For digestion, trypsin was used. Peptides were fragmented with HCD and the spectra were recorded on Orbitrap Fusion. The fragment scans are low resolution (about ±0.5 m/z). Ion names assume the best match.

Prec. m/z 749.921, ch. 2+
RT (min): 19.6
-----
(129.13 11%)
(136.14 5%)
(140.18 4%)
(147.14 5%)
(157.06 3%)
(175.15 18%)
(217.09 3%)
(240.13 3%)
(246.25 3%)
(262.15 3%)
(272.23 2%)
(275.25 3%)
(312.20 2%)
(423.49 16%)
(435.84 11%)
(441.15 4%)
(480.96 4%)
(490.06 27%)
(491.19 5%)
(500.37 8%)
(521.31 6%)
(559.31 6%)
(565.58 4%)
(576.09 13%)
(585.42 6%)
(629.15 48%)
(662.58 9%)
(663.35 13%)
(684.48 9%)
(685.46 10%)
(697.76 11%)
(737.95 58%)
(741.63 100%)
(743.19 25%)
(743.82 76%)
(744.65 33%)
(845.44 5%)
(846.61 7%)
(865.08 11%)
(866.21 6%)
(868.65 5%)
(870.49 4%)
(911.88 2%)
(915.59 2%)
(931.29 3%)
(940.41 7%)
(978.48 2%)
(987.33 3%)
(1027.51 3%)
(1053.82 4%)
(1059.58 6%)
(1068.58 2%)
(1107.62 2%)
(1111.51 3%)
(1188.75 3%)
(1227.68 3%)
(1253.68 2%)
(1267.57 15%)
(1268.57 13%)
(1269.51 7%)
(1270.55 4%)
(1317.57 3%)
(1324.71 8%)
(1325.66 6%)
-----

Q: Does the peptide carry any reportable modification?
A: Negative.

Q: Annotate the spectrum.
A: y(1) at 175.15, y(2) at 246.25, y(7) at 870.49, y(7) 2+ at 435.84, b(6) at 743.19, b(8) at 1027.51, b(10) at 1253.68, b(11) at 1324.71, b(11) 2+ at 663.35, y(1)-H2O at 157.06, y(9)-NH3 at 1111.51, y(11)-H2O 2+ at 684.48, b(5) or y(10) 2+ at 629.15, b(11) iso1 at 1325.66

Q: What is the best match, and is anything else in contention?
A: LEKEENRQILAR
ID confidence: 98%
Competing matches: none

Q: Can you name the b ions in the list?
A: b6, b8, b10 and b11.

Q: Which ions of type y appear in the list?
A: y1, y2 and y7.